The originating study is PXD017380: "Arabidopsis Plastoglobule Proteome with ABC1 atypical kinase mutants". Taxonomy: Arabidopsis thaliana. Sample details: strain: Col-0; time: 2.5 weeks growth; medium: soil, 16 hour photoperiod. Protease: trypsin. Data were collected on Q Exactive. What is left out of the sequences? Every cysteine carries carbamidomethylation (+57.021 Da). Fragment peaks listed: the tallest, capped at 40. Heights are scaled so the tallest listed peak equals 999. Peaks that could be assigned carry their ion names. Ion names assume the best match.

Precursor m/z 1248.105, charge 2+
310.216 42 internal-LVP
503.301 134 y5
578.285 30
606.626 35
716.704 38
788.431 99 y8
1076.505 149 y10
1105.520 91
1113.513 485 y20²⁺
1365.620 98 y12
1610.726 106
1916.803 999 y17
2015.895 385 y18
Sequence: GLVPLVGSYDESW[Oxidation]CQGLDGLASR
Confidence in the match: 40%